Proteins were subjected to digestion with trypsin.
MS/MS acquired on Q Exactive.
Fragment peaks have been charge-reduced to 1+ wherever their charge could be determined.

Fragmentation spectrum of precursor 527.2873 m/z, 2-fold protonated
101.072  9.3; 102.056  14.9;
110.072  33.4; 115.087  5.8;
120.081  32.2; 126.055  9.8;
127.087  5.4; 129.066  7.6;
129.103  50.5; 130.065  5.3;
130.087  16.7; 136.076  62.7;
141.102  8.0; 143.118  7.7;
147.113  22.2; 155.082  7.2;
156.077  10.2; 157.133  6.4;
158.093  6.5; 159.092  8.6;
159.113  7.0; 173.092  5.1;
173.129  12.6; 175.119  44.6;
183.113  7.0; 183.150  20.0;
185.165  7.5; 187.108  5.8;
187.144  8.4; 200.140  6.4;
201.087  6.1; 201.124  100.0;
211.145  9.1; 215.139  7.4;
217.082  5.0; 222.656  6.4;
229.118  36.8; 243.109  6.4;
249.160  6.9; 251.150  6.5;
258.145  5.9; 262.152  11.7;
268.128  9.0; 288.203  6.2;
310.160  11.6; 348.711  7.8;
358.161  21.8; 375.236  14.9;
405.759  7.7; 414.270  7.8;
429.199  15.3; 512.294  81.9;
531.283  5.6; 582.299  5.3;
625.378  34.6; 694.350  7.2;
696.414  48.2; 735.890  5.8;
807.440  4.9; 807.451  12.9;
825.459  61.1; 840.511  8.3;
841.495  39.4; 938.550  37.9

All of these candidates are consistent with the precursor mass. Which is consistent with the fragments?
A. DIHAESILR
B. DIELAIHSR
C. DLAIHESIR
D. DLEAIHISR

Chosen: D (DLEAIHISR).

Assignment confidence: 0.99
Fragment matches: y1 (175.12), y2 (262.15), y3 (375.24), y4 (512.29), y5 (625.38), y6 (696.41), y6++ (348.71), y7 (825.46), y8 (938.55), b2 (229.12), b3 (358.16), b4 (429.20), y1-NH3 (158.09), y7-H2O (807.45), a2 (201.12), internal EA-CO (173.09), internal EA (201.09), internal IH (251.15), E immonium (102.06), H immonium (110.07)